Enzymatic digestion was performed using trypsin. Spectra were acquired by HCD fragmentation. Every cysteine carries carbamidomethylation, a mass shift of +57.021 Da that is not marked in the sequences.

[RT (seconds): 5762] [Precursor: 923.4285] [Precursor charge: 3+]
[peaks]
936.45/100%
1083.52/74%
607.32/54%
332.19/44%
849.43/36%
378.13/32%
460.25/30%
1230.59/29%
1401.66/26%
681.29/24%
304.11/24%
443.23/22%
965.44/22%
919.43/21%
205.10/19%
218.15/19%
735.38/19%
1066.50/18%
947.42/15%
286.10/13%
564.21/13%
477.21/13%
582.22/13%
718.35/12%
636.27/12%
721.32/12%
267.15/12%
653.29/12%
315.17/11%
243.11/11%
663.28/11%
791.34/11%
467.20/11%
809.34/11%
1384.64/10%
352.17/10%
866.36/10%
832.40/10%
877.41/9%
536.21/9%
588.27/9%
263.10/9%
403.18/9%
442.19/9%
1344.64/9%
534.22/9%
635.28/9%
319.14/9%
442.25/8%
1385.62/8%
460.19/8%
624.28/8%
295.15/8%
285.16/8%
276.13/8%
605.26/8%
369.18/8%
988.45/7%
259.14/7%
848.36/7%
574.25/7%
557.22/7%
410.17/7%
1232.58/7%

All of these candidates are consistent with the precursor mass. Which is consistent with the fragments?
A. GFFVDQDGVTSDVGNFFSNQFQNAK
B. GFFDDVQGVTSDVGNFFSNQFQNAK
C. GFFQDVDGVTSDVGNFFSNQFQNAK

B (GFFDDVQGVTSDVGNFFSNQFQNAK).

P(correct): 99%
Fragment annotation:
- y8, 936.45
- y9, 1083.52
- y5, 607.32
- y3, 332.19
- y7, 849.43
- internal-FDD, 378.13
- y4, 460.25
- y10, 1230.59
- y12, 1401.66
- b6, 681.29
- internal-TSD, 304.11
- y4-NH3, 443.23
- b9, 965.44
- y8-NH3, 919.43
- b2, 205.10
- y2, 218.15
- y6, 735.38
- b10, 1066.50
- b9-H2O, 947.42
- internal-TSD-H2O, 286.10
- b5-H2O, 564.21
- b5, 582.22
- y6-NH3, 718.35
- internal-FF-CO, 267.15
- a6, 653.29
- y3-NH3, 315.17
- internal-NQ, 243.11
- b6-H2O, 663.28
- b7-H2O, 791.34
- b4, 467.20
- b7, 809.34
- y12-NH3, 1384.64
- b3, 352.17
- b8, 866.36
- y7-NH3, 832.40
- internal-FD, 263.10
- internal-VTSD, 403.18
- y11, 1344.64
- internal-GNF, 319.14
- internal-FF, 295.15
- internal-VQG, 285.16
- internal-QF, 276.13
- b8-H2O, 848.36
- internal-FFD, 410.17